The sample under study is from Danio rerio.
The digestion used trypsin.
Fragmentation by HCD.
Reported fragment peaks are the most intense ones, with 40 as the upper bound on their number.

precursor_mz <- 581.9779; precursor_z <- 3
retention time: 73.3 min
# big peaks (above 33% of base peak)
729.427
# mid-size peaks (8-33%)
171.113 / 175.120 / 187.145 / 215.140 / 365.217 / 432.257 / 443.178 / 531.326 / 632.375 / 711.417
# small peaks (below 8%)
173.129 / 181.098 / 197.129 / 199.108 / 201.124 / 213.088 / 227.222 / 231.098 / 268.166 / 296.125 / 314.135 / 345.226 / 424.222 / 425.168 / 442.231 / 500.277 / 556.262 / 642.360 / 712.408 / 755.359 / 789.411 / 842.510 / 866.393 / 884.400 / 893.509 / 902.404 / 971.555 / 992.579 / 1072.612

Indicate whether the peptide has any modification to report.
Negative.

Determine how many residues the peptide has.
Length: 17 residues.

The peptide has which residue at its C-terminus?
It is arginine (R).

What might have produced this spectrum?
ITASSPDTELPTVSGLR
Estimated confidence: 99%

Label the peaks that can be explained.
{"int GL": 171.113, "int TV-CO": 173.129, "y1": 175.120, "int PT-H2O": 181.098, "a2": 187.145, "b2-H2O": 197.129, "int PT": 199.108, "int TV": 201.124, "int PD": 213.088, "b2": 215.140, "int TE": 231.098, "b3-H2O": 268.166, "int PDT-H2O": 296.125, "int PDT": 314.135, "y3": 345.226, "y7(2+)": 365.217, "y4": 432.257, "b5-H2O": 442.231, "int PDTE": 443.178, "y5": 531.326, "int PDTEL": 556.262, "y6": 632.375, "y7-H2O": 711.417, "y7-NH3": 712.408, "y7": 729.427, "b8-H2O": 755.359, "y8": 842.510, "b9-H2O": 884.400, "y9": 971.555, "y10": 1072.612}

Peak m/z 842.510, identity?
The peak at m/z 842.510 is the ion y8, which here means the last 8 residues (LPTVSGLR), charge 1+.

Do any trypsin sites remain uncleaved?
Missed cleavages: none.